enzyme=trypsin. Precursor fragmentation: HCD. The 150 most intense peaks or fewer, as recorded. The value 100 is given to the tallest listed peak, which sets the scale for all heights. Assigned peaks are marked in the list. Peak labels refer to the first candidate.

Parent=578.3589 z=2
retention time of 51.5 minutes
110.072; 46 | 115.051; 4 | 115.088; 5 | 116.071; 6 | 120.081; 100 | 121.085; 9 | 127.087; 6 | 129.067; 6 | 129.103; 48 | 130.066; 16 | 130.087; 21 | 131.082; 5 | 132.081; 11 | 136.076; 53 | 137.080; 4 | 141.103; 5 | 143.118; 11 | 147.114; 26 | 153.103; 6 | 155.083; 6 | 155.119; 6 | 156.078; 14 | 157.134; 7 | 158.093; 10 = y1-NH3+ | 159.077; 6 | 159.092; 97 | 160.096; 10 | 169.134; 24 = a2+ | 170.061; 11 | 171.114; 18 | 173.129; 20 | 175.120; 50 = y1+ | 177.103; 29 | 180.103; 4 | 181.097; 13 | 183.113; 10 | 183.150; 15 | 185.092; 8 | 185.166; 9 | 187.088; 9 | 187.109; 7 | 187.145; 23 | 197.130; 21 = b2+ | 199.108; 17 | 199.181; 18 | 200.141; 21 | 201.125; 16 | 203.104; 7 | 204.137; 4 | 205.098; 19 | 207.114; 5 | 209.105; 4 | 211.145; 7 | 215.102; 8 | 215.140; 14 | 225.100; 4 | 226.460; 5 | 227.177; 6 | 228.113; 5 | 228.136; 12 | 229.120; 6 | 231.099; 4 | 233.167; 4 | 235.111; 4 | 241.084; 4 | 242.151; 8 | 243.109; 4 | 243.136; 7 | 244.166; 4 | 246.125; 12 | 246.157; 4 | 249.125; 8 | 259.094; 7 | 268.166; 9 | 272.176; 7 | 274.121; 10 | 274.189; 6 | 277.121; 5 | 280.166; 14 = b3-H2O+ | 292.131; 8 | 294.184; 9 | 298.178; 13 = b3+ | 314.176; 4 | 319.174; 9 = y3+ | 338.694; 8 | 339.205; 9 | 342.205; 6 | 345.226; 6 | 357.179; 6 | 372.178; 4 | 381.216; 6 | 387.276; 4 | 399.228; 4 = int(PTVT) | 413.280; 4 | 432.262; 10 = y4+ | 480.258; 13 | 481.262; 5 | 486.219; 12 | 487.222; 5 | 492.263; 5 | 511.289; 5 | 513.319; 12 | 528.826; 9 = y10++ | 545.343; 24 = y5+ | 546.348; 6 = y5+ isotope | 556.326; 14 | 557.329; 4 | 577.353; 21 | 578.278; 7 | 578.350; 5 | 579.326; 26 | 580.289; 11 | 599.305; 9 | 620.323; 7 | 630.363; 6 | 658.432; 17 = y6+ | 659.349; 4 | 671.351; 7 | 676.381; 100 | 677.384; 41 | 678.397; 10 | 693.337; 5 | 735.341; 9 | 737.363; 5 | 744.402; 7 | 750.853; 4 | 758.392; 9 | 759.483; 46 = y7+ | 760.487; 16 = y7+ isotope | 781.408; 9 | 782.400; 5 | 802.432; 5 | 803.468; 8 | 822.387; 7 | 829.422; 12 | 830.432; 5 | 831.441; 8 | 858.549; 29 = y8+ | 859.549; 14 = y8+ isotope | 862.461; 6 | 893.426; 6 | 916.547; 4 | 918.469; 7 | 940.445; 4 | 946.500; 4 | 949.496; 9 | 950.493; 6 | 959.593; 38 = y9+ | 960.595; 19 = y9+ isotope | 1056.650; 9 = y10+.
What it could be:
- VPTVTILISGR, firm
Modified residues: none
Elemental formula: C52H94N14O15
Error: +0.8 ppm
Matched intensity: 20%
Backbone bonds with an ion: 9 of 10
Measured neutral mass: 1154.703 Da
Order not shown by the fragments: S9-G10